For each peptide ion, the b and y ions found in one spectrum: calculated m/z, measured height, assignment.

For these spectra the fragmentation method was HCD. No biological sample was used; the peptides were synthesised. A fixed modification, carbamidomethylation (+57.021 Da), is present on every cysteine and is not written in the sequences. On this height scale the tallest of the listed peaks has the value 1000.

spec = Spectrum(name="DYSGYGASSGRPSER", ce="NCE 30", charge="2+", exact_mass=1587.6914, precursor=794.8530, mz=[175.119, 279.098, 366.130, 423.151, 473.739, 488.246, 502.249, 583.781, 612.292, 643.236, 655.808, 737.339, 1101.460, 1414.587], intensity=[108, 34, 18, 23, 15, 114, 27, 17, 25, 20, 70, 1000, 68, 54], ion=["y1+", "b2+", "b3+", "b4+", "y9++", "y4+", "y10++", "y11++", "y12++", "b6+", "y13++", "y14++", "b11+", "b14+"])

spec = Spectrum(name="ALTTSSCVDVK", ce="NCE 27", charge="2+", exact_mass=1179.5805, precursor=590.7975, mz=[147.113, 185.128, 246.181, 286.176, 361.208, 387.224, 397.689, 448.213, 460.277, 498.737, 555.279, 620.307, 707.339, 794.371, 895.419, 935.414, 996.467], intensity=[107, 508, 261, 179, 97, 14, 10, 43, 30, 142, 24, 82, 302, 736, 630, 18, 1000], ion=["y1+", "b2+", "y2+", "b3+", "y3+", "b4+", "y7++", "y8++", "y4+", "y9++", "y10++", "y5+", "y6+", "y7+", "y8+", "b9+", "y9+"])

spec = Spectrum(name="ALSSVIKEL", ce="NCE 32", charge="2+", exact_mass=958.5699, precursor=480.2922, mz=[132.102, 185.128, 261.145, 272.160, 301.200, 344.716, 359.193, 388.232, 389.239, 414.745, 458.261, 502.324, 571.345, 601.392, 688.424, 775.456, 828.483, 888.540], intensity=[135, 849, 44, 131, 34, 10, 11, 63, 1000, 8, 51, 485, 14, 164, 186, 554, 55, 19], ion=["y1+", "b2+", "y2+", "b3+", "y5++", "y6++", "b4+", "y7++", "y3+", "b8++", "b5+", "y4+", "b6+", "y5+", "y6+", "y7+", "b8+", "y8+"])

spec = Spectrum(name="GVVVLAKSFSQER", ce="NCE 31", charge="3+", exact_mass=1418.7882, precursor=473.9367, mz=[157.097, 175.119, 256.166, 260.130, 304.162, 333.664, 355.234, 432.220, 441.227, 468.318, 476.746, 519.252, 533.288, 582.822, 623.346, 632.356, 666.321, 753.353, 881.448, 952.485, 1065.569, 1164.637], intensity=[396, 132, 289, 4, 33, 7, 36, 76, 460, 5, 469, 212, 1000, 751, 27, 542, 263, 942, 277, 306, 118, 6], ion=["b2+", "y1+", "b3+", "y4++", "y2+", "y5++", "b4+", "y3+", "y7++", "b5+", "y8++", "y4+", "y9++", "y10++", "b12++", "y11++", "y5+", "y6+", "y7+", "y8+", "y9+", "y10+"])

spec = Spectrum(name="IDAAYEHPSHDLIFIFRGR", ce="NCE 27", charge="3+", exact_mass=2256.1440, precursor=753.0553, mz=[175.119, 229.118, 300.155, 371.193, 511.319, 663.298, 675.310, 729.404, 797.934, 800.357, 862.455, 897.410, 943.987, 979.505, 1015.024, 1072.537, 1236.528], intensity=[133, 95, 154, 123, 100, 73, 73, 1000, 604, 120, 382, 73, 333, 88, 231, 198, 82], ion=["y1+", "b2+", "b3+", "b4+", "y8++", "b6+", "b12++", "y12++", "y13++", "b7+", "y14++", "b8+", "y15++", "y16++", "y17++", "y18++", "b11+"])

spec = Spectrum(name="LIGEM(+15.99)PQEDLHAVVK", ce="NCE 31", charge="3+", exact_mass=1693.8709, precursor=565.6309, mz=[147.113, 227.175, 246.181, 284.197, 345.250, 391.232, 416.287, 455.753, 553.346, 568.309, 641.827, 666.430, 706.348, 734.859, 781.457, 791.401, 910.499, 1029.456, 1038.558, 1135.611], intensity=[273, 315, 162, 107, 89, 27, 145, 20, 123, 887, 469, 101, 98, 779, 166, 218, 196, 29, 36, 1000], ion=["y1+", "b2+", "y2+", "b3+", "y3+", "y7++", "y4+", "y8++", "y5+", "y10++", "y11++", "y6+", "y12++", "y13++", "y7+", "y14++", "y8+", "b9+", "y9+", "y10+"])

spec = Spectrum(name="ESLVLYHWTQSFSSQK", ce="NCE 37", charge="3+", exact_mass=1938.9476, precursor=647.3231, mz=[147.113, 217.082, 275.171, 330.166, 362.203, 429.234, 449.235, 596.304, 618.294, 629.317, 683.336, 699.826, 756.367, 805.902, 811.394, 833.399, 862.444, 912.442, 1098.521, 1235.580, 1398.644], intensity=[585, 500, 303, 270, 638, 64, 886, 420, 749, 406, 787, 135, 133, 93, 316, 21, 29, 917, 1000, 215, 45], ion=["y1+", "b2+", "y2+", "b3+", "y3+", "b4+", "y4+", "y5+", "y10++", "b10++", "y6+", "y11++", "y12++", "y13++", "y7+", "b14++", "y14++", "y8+", "y9+", "y10+", "y11+"])

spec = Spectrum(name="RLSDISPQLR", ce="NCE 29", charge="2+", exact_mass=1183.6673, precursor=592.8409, mz=[175.119, 288.203, 449.243, 472.251, 505.785, 513.314, 585.336, 600.346, 672.367, 713.430, 828.457, 897.479, 915.489, 1010.563, 1028.573], intensity=[310, 30, 25, 970, 21, 72, 116, 88, 289, 1000, 19, 216, 134, 193, 204], ion=["y1+", "y2+", "b8++", "b4+", "b9++", "y4+", "b5+", "y5+", "b6+", "y6+", "y7+", "b8+", "y8+", "b9+", "y9+"])